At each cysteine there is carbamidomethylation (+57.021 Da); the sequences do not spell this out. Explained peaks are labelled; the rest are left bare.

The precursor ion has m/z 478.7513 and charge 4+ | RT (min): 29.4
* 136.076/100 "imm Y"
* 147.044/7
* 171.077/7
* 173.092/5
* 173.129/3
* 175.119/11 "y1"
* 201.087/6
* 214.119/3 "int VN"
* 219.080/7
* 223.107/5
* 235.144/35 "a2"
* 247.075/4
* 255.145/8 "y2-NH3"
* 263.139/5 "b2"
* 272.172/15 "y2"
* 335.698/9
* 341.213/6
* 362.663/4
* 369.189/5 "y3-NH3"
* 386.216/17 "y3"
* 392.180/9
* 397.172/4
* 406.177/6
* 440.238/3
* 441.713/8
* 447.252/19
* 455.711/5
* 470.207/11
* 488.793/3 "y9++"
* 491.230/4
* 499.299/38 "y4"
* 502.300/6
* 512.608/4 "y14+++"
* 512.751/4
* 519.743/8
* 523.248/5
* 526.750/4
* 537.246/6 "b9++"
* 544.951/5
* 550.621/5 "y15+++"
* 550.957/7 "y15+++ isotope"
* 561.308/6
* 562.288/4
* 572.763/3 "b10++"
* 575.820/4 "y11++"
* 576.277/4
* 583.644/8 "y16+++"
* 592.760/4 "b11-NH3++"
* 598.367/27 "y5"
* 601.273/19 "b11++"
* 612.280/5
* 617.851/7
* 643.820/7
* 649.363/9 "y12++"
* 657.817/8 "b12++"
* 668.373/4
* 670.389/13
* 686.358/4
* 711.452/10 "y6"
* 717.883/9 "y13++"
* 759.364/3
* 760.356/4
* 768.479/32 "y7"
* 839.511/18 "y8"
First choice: YVNTHFSSHAGLVLNPR
Probability: 0.99
Chemical formula: C86H130N26O24
Monoisotopic mass: 1910.9751 Da
Backbone bonds with an ion: 15 of 16
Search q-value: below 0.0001
Observed mass: 1910.976 Da
Residues the ladder does not order: none

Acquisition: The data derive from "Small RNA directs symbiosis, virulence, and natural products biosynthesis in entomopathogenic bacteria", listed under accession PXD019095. Source species: Photorhabdus laumondii. Digest: trypsin. Acquisition instrument: Q Exactive.